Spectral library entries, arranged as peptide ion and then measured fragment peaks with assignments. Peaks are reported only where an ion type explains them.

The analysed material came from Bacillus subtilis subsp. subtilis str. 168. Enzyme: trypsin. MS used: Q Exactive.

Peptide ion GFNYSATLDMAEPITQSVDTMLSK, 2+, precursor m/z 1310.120
147.113;91 = y1,
205.098;197 = b2,
234.144;196 = y2,
319.139;349 = b3,
347.228;95 = y3,
579.317;178 = y5,
694.345;259 = y6,
724.307;88 = b7-NH3,
880.437;205 = y8,
1109.539;459 = y10,
1319.696;1000 = y12,
1448.721;248 = y13,
1519.752;486 = y14,
1650.795;168 = y15,
1765.817;484 = y16
Confidence: almost certain, 99%

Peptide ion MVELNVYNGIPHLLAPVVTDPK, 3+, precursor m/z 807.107
102.056;54 = immonium E,
104.053;196 = immonium M,
129.102;194 = y1-H2O,
130.086;49 = y1-NH3,
136.076;142 = immonium Y,
147.112;106 = y1,
203.122;1000 = a2,
226.155;96 = y2-H2O,
231.117;488 = b2,
244.166;912 = y2,
335.135;79 = int(YNG),
339.167;75 = int(ELN-H2O),
357.178;66 = int(ELN),
360.159;430 = b3,
460.238;36 = y4,
473.241;66 = b4,
490.263;80 = int(LNVY),
512.271;51 = int(PVVTD),
532.324;62 = int(PHLLA),
587.286;37 = b5,
755.431;126 = y7,
826.462;45 = y8,
867.477;133 = y16²⁺,
939.544;132 = y9,
974.044;39 = y18²⁺,
1052.634;69 = y10,
1286.742;830 = y12,
2060.136;85 = y19,
2189.179;87 = y20
Confidence: almost certain, 99%

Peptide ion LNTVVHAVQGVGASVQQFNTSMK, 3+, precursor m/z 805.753
101.071;204 = immonium Q,
120.082;77 = immonium F,
129.066;94 = int(GA),
129.103;255 = y1-H2O,
130.087;102 = y1-NH3,
147.113;311 = y1,
157.098;60 = int(GV),
159.113;234 = int(SV-CO),
186.087;58 = int(QG),
187.108;122 = int(SV),
198.088;112 = int(NT-H2O),
200.140;47 = a2,
211.109;71 = b2-NH3,
214.119;52 = int(GVG),
216.098;170 = int(NT),
228.135;358 = b2,
257.125;108 = int(QQ),
278.154;120 = y2,
285.156;104 = int(VQG),
297.156;160 = int(NTV-H2O),
308.174;52 = int(VHA),
311.173;54 = b3-H2O,
315.166;105 = int(NTV),
329.183;80 = b3,
365.185;288 = y3,
410.238;54 = b4-H2O,
466.235;256 = y4,
492.234;56 = y8²⁺,
579.326;82 = b12-H2O²⁺,
580.276;329 = y5,
664.380;122 = b6,
727.344;593 = y6,
735.412;259 = b7,
834.482;300 = b8,
838.380;219 = y7-NH3,
855.404;539 = y7,
962.544;300 = b9,
965.450;415 = y8-H2O,
966.437;586 = y8-NH3,
983.463;971 = y8,
1001.555;228 = b10-H2O,
1019.565;1000 = b10,
1082.532;320 = y9,
1090.643;395 = a11,
1100.613;167 = b11-H2O,
1118.632;555 = b11,
1152.531;68 = y10-NH3,
1169.560;469 = y10,
1175.650;371 = b12,
1240.596;104 = y11,
1246.681;160 = b13,
1280.598;79 = y12-NH3,
1297.624;553 = y12,
1315.715;276 = b14-H2O,
1316.697;104 = b14-NH3,
2087.064;167 = y20
Confidence: almost certain, 99%